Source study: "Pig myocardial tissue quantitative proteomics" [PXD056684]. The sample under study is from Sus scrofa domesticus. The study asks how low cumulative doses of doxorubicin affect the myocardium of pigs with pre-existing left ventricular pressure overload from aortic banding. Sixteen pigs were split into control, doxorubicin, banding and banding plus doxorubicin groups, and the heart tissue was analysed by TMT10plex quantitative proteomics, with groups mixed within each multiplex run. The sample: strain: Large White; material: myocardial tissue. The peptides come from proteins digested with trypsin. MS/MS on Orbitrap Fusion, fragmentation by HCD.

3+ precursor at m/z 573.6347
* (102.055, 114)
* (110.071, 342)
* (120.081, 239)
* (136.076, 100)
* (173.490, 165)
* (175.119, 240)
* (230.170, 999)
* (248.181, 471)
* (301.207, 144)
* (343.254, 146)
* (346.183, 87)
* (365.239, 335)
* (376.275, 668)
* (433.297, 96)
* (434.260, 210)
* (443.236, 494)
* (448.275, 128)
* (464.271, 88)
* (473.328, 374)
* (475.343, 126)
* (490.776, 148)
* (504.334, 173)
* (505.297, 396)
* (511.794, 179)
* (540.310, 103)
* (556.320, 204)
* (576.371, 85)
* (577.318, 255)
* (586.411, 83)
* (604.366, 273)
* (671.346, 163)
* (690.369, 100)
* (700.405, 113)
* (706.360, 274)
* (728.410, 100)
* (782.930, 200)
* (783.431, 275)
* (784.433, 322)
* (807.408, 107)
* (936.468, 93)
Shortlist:
* [+229.1629]-AFEETQIDIPGGGR (confidence 99%)
Precursor error: -0.9 ppm
Intensity explained: 41%
Bond coverage: 11 of 13
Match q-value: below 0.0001
Order not shown by the fragments: none
Ions assigned:
* (102.055, 114) = imm E
* (110.071, 342) = ?
* (120.081, 239) = imm F
* (136.076, 100) = ?
* (173.490, 165) = ?
* (175.119, 240) = y1
* (230.170, 999) = intact tag
* (248.181, 471) = ?
* (301.207, 144) = b1
* (343.254, 146) = ?
* (346.183, 87) = y4
* (365.239, 335) = ?
* (376.275, 668) = ?
* (433.297, 96) = ?
* (434.260, 210) = ?
* (443.236, 494) = y5
* (448.275, 128) = b2
* (464.271, 88) = ?
* (473.328, 374) = ?
* (475.343, 126) = ?
* (490.776, 148) = ?
* (504.334, 173) = ?
* (505.297, 396) = ?
* (511.794, 179) = ?
* (540.310, 103) = ?
* (556.320, 204) = y6
* (576.371, 85) = ?
* (577.318, 255) = b3
* (586.411, 83) = ?
* (604.366, 273) = ?
* (671.346, 163) = y7
* (690.369, 100) = ?
* (700.405, 113) = ?
* (706.360, 274) = b4
* (728.410, 100) = ?
* (782.930, 200) = ?
* (783.431, 275) = ?
* (784.433, 322) = y8
* (807.408, 107) = b5
* (936.468, 93) = ?